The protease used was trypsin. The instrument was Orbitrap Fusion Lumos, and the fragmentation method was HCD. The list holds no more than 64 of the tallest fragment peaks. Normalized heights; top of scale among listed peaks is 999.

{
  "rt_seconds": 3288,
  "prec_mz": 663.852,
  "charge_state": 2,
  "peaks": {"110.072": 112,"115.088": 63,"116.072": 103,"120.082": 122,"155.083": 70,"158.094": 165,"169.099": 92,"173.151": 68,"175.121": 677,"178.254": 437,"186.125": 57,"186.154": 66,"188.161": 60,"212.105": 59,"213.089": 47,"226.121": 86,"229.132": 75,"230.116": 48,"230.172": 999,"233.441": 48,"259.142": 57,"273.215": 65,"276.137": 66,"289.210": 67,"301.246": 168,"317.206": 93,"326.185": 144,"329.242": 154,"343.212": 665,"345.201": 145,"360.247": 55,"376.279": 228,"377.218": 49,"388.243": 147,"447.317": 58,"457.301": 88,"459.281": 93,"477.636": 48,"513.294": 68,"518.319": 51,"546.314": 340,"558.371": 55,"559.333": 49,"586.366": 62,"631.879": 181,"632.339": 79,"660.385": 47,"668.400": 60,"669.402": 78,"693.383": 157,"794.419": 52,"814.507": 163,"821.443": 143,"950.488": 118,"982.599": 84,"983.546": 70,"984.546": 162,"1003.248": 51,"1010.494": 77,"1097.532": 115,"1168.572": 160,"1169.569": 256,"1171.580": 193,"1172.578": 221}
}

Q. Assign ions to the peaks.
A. 175.121 = y1 +R, 377.218 = y3 +TT, 1010.494 = y9, 317.206 = b1 +[+229.1629]-S, 388.243 = b2 +A, 459.281 = b3 +A, 546.314 = b4 +S, 693.383 = b5 +F, 821.443 = b6 +Q, 950.488 = b7 +E, 158.094 = y1-NH3, 259.142 = y2-NH3, 289.210 = a1, 360.247 = a2, 518.319 = a4, 212.105 = internal AAS-H2O, 230.116 = internal AAS, 120.082 = imm. F, 230.172 = tag ion

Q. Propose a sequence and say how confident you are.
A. [+229.1629]-SAASFQETTR
Confidence in the match: 99%